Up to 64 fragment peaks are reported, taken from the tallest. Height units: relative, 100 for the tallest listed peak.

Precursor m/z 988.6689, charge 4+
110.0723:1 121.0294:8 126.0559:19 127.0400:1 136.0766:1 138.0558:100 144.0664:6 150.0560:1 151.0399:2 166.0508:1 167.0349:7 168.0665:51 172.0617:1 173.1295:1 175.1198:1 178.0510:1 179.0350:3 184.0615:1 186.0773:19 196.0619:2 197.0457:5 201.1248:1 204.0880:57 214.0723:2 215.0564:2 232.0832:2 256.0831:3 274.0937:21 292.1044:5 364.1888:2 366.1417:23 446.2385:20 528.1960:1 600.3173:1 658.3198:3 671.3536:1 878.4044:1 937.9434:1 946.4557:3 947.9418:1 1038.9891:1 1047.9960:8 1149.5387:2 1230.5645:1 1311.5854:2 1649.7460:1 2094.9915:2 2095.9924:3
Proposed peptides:
1) TVYVHANQTGYPDPSSR carrying about 2060 Da of N-glycan of unsettled composition, 0.90
Annotated peaks:
110.0723 1 imm. H
121.0294 8 ?
126.0559 19 ?
127.0400 1 ?
136.0766 1 imm. Y
138.0558 100 HexNAc fragment oxonium
144.0664 6 HexNAc fragment oxonium
150.0560 1 ?
151.0399 2 ?
166.0508 1 ?
167.0349 7 ?
168.0665 51 HexNAc-2H2O oxonium
172.0617 1 ?
173.1295 1 a2
175.1198 1 y1
178.0510 1 ?
179.0350 3 ?
184.0615 1 ?
186.0773 19 HexNAc-H2O oxonium
196.0619 2 ?
197.0457 5 ?
201.1248 1 b2
204.0880 57 HexNAc oxonium
214.0723 2 ?
215.0564 2 ?
232.0832 2 ?
256.0831 3 ?
274.0937 21 NeuAc-H2O oxonium
292.1044 5 NeuAc oxonium
364.1888 2 b3
366.1417 23 HexHexNAc oxonium
446.2385 20 y4
528.1960 1 Hex2HexNAc oxonium
600.3173 1 b5
658.3198 3 y6
671.3536 1 b6
878.4044 1 y8
937.9434 1 ?
946.4557 3 Y0²⁺
947.9418 1 ?
1038.9891 1 ?
1047.9960 8 Y1²⁺
1149.5387 2 Y2²⁺
1230.5645 1 Y3²⁺
1311.5854 2 Y4²⁺
1649.7460 1 ?
2094.9915 2 Y1
2095.9924 3 Y1 13C

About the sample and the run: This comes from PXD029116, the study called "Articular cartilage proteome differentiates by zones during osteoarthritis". The sample comes from Homo sapiens. Recorded for this sample: material: articular cartilage; extract: middle zone. The digest was prepared with trypsin. Instrument of acquisition: Q Exactive.